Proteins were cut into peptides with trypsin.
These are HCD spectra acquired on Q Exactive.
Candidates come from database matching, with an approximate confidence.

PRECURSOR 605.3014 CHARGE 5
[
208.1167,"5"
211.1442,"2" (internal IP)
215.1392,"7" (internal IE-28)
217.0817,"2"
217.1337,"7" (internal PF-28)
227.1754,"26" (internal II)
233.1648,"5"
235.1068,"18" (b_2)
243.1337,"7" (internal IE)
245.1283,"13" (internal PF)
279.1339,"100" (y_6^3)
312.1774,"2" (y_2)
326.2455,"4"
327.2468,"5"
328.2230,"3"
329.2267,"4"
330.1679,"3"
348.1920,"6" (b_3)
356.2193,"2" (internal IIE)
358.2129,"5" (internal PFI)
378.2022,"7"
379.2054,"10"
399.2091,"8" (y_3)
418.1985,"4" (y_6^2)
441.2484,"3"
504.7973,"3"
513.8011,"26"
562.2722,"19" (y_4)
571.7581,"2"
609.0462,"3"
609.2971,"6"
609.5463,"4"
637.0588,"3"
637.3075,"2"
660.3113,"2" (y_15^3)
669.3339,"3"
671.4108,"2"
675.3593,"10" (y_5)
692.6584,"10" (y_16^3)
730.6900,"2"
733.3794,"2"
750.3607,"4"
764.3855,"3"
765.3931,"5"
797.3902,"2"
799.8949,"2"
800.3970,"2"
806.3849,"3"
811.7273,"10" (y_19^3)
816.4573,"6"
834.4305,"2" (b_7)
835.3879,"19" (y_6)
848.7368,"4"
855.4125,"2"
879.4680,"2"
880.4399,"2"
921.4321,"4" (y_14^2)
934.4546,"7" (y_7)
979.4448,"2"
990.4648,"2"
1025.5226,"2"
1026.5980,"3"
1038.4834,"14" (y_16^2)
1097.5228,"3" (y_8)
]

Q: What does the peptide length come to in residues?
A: Its length is 24 residues.

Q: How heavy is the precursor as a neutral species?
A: 3021.471 Da, found by subtracting 1.00728 from the m/z and multiplying the difference by 5.

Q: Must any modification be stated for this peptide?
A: Yes, modified as follows: carbamidomethylation on C19.

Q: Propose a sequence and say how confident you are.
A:
* SFIIEPFIPHKEQEETYVC(cam)IYSHR: near certain, 99%

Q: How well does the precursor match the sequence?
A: The mass error is +0.4 ppm, as the calculated m/z is 605.3012.

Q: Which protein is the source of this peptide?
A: ATP-citrate synthase (PSYICH_LOCUS3022, A0A9P0CK62), residues 103 to 126.

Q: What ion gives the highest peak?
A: What appears at m/z 279.1339 is y_6^3, namely the last 6 residues (CIYSHR), charge 3+.